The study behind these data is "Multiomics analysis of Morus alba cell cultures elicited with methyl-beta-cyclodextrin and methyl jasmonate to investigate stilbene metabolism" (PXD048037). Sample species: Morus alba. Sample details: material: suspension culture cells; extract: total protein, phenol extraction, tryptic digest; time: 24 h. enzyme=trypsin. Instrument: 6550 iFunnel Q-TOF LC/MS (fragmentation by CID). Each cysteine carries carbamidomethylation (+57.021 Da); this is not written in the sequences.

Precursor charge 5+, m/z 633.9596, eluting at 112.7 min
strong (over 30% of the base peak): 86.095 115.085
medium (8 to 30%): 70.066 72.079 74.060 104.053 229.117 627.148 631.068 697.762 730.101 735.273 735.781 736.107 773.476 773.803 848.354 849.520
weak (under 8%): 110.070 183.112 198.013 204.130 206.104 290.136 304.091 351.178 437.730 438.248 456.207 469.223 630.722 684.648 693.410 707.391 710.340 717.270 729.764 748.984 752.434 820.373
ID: AAMGTMDGIIDTVSAVHPLLPLIGLLKPHGK
Confidence: highly likely, 90%
Formula: C143H241N37O39S2
Monoisotopic mass: 3164.7454 Da
Error: +5.1 ppm
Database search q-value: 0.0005
Protein match: mannitol dehydrogenase (L484_002334, W9R066)
Observed mass: 3164.762 Da
Order not shown by the fragments: A1-G8, D11-V13, S14-I23, G24-K27, P28-H29
Explained peaks:
m/z 70.066: imm(P)
m/z 72.079: imm(V)
m/z 74.060: y1++
m/z 86.095: imm(L/I)
m/z 104.053: imm(M)
m/z 110.070: imm(H)
m/z 115.085: a2+
m/z 204.130: y2+
m/z 229.117: ID internal
m/z 438.248: y4+
m/z 630.722: y18+++
m/z 717.270: b8-H2O+
m/z 735.273: b8+
m/z 735.781: y21+++
m/z 773.476: y22+++
m/z 848.354: b9+
m/z 849.520: y8+